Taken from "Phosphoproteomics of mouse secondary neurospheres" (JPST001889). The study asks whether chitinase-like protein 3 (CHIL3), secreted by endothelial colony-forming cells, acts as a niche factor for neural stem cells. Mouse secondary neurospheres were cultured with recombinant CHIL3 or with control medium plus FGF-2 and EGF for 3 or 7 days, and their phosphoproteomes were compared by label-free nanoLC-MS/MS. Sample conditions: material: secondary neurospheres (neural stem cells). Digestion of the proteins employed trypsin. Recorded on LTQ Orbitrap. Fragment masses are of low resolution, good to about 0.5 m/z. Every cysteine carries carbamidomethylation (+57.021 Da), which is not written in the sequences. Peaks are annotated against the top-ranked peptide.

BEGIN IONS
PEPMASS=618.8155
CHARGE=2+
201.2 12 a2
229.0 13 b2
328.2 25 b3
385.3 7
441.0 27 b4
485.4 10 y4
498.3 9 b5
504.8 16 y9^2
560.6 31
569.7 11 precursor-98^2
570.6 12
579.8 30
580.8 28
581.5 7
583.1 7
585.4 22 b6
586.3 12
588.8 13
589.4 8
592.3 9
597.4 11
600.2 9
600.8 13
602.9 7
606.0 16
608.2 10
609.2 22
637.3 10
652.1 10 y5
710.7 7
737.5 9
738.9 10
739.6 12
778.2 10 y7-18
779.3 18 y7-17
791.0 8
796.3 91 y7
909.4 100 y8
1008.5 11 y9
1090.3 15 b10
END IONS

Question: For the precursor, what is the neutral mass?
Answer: It comes to 1235.616 Da, via (m/z − 1.00728) × 2.

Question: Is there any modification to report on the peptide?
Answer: Yes, it bears phosphorylation on S7.

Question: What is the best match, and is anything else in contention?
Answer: DLVLGSS(+79.97)PQLK (strong, 95%)

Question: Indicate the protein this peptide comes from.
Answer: Ankyrin repeat domain-containing protein SOWAHC (Sowahc, Q8C0J6), residues 199 to 209.

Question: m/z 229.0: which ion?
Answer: The ion observed at m/z 229.0 is b2. It represents the first 2 residues (DL), charge 1+.

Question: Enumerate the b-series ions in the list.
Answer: b2, b3, b4, b5, b6 and b10.

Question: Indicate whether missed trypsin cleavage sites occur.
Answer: Count: 0.